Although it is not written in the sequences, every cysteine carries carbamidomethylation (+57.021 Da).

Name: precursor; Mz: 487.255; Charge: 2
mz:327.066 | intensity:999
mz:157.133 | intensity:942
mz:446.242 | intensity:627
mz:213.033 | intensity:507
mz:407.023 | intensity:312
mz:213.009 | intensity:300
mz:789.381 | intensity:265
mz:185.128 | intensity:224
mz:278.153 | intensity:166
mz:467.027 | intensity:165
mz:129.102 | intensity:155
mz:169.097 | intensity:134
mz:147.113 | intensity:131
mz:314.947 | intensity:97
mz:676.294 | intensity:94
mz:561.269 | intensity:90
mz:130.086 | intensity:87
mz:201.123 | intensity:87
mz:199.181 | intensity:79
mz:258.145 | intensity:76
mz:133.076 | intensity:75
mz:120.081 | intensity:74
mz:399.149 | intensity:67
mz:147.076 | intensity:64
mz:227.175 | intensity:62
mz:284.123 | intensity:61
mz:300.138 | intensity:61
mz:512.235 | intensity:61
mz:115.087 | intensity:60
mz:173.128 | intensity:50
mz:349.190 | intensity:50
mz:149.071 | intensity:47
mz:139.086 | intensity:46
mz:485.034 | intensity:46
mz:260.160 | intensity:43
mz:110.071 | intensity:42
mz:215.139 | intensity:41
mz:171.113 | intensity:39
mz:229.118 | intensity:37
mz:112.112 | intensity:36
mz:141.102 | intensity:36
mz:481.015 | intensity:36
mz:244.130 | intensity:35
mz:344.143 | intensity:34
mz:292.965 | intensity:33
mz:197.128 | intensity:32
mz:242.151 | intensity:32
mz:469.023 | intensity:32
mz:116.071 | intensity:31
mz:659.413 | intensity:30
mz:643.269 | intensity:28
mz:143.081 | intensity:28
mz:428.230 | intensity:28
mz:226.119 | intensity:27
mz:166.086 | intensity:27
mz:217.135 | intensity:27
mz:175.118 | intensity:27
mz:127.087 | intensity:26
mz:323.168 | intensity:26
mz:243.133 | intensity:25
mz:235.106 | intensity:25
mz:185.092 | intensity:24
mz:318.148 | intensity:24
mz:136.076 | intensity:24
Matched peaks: 129.102 = y(1)-H2O, 130.086 = y(1)-NH3, 147.113 = y(1), 157.133 = a(2), 185.128 = b(2), 278.153 = y(2), 284.123 = internal-DPA, 300.138 = internal-PAM, 344.143 = internal-LDD, 349.190 = y(3), 399.149 = internal-DDPA, 428.230 = y(4)-H2O, 446.242 = y(4), 561.269 = y(5), 676.294 = y(6), 789.381 = y(7)
Hits: {"AILDDPAMK": "99%"}
Modified residues: none
Formula: C42H72N10O14S
Intensity explained: 42%
Backbone bonds with an ion: 7 of 8
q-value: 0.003
From protein: protein-serine/threonine phosphatase (DASC09_034990, A0AAV5QN60)
Position in protein: 157-165
Neutral mass: 972.495 Da
Stretches of unproven order: A1-I2

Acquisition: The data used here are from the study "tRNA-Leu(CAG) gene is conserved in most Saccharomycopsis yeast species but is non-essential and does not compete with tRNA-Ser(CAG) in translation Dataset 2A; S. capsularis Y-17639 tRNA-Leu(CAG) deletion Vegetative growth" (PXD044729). The sample material stems from Saccharomycopsis capsularis. The study asks whether the conserved tRNA-Leu(CAG) gene in Saccharomycopsis yeasts, which translate CUG as serine, contributes to leucine translation at CUG codons. This dataset covers proteomics of an S. capsularis strain with the single tRNA-Leu(CAG) gene deleted, grown vegetatively, to check the amino acid identity at CUG sites. Digestion was done with trypsin. Run on Q Exactive. Charge deconvolution was applied to those fragments whose charge was readable.